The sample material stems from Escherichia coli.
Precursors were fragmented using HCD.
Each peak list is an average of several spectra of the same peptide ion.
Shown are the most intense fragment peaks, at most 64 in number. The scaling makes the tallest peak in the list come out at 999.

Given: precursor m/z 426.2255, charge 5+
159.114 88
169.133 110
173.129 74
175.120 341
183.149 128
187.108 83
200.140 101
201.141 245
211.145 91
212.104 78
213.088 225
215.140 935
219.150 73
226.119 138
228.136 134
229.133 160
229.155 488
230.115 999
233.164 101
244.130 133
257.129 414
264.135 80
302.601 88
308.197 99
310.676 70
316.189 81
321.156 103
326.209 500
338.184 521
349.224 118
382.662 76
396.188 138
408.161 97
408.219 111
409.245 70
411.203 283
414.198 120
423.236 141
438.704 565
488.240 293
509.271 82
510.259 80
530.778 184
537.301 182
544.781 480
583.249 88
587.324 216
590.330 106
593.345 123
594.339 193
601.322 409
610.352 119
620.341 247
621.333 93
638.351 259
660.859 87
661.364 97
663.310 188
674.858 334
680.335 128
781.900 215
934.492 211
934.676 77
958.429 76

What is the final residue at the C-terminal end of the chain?
Arginine [R].

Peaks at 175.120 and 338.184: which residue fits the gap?
The peaks are 163.064 apart, matching tyrosine (Y) with residue mass 163.063.

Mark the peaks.
175.120,y1
338.184,y2
680.335,y5
438.704,b7^2
488.240,b8^2
544.781,b9^2
601.322,b10^2
674.858,b11^2
781.900,b13^2
321.156,y2-NH3
663.310,y5-NH3

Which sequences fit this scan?
1. FRDEGRDVLLFVDNIYR [99%]

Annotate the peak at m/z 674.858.
The ion b11^2 gives the peak at m/z 674.858; it corresponds to the first 11 residues (FRDEGRDVLLF), charge 2+.